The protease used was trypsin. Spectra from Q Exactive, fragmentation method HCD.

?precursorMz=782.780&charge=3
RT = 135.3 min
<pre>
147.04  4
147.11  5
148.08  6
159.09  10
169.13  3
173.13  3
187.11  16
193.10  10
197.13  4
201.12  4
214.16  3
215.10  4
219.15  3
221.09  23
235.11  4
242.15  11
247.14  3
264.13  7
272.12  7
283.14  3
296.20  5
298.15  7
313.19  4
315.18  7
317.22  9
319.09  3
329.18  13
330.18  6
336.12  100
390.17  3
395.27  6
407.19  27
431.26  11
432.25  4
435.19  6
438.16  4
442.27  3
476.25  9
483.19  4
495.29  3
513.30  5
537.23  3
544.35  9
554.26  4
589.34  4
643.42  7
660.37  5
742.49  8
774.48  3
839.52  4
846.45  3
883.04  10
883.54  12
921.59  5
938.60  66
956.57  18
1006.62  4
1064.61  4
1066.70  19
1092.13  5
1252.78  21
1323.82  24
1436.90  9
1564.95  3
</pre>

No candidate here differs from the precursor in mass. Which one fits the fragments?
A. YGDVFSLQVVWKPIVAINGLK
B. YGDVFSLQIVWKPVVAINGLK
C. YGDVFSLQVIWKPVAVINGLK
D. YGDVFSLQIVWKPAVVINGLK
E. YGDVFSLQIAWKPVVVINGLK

Answer: E
Matched b and y ions by option: 13 for A, 14 for B, 14 for C, 16 for D and 19 for E.

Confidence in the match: high, 99%
Annotated peaks: y1 at 147.11; W immonium at 159.09; int PV-CO at 169.13; int SL-CO at 173.13; int DV-CO at 187.11; a2 at 193.10; int PV at 197.13; int SL at 201.12; int LQ-CO at 214.16; int DV at 215.10; int VF-CO at 219.15; b2 at 221.09; int FS at 235.11; int LQ at 242.15; int VF at 247.14; int GDV at 272.12; int PVV at 296.20; int QIA at 313.19; int WK at 315.18; y3 at 317.22; int SLQ at 329.18; b3 at 336.12; int PVVV at 395.27; a4 at 407.19; y4 at 431.26; b4 at 435.19; int SLQI at 442.27; int FSLQ at 476.25; y5 at 544.35; y6 at 643.42; y7 at 742.49; y15^2+ at 839.52; y16^2+ at 883.04; y16^2+ 13C at 883.54; y9 at 938.60; y17^2+ at 956.57; y10 at 1066.70; y20^2+ at 1092.13; y11 at 1252.78; y12 at 1323.82; y13 at 1436.90; y14 at 1564.95